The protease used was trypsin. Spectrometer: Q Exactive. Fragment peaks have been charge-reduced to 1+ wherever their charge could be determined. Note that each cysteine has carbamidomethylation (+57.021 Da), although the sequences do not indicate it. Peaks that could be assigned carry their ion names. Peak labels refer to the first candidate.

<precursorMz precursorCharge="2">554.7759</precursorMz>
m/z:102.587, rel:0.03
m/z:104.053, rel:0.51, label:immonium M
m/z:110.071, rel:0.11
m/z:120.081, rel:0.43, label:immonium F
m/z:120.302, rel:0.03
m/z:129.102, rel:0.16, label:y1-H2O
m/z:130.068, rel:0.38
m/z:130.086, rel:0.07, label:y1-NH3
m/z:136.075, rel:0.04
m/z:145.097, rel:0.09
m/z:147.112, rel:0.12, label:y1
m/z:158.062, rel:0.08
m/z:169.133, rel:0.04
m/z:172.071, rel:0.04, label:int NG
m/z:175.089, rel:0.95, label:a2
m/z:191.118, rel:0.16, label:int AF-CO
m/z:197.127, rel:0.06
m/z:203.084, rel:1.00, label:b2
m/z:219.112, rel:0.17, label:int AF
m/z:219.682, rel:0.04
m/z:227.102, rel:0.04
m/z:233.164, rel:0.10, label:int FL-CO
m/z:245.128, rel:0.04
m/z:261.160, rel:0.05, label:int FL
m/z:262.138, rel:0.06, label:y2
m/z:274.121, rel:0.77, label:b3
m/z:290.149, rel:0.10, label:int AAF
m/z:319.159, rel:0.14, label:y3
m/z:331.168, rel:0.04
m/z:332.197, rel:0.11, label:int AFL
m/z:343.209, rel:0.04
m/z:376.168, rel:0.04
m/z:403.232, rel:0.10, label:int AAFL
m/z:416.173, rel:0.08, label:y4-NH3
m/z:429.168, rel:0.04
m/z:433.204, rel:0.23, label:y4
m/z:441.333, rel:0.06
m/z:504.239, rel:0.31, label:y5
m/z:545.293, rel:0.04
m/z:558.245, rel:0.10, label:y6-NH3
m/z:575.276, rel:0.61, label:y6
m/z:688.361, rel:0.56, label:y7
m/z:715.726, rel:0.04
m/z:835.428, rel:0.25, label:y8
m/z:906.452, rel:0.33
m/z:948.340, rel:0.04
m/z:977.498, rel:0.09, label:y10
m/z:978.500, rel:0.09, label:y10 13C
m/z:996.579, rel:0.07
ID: MAAFLAANGDK, near certain
Calculated monoisotopic mass: 1107.5383 Da
Intensity explained: 81%